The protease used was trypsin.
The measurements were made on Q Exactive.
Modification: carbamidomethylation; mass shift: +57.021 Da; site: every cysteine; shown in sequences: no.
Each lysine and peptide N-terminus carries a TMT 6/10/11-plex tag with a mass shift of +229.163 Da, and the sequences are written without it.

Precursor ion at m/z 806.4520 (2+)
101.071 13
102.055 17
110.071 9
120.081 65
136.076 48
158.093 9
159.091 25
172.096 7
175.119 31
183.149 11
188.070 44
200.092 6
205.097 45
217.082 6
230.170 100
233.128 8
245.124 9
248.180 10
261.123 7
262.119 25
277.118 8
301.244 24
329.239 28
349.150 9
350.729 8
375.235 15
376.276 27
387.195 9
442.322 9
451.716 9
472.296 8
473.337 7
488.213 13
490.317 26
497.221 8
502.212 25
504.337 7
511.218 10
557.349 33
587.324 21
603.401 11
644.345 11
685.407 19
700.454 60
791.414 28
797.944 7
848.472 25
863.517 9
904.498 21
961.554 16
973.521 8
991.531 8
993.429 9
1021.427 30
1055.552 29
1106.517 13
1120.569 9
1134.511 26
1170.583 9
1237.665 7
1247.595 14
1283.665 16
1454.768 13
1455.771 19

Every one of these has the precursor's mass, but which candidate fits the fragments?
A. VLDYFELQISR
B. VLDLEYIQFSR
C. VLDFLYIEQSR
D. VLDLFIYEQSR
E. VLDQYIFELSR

(E)
How many b and y ions does each candidate match? 9 for A, 7 for B, 7 for C, 7 for D and 12 for E.

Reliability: firm, 99%
Peak annotations:
mz,ion
230.170,tag ion
120.081,imm. F
136.076,imm. Y
557.349,b3
175.119,y1
1055.552,y8
329.239,b1
848.472,b5
301.244,a1
685.407,b4
102.055,imm. E
961.554,b6
1283.665,y10
375.235,y3
101.071,imm. Q
442.322,b2
245.124,y2-NH3
158.093,y1-NH3
1170.583,y9
797.944,p-NH3++
1237.665,b8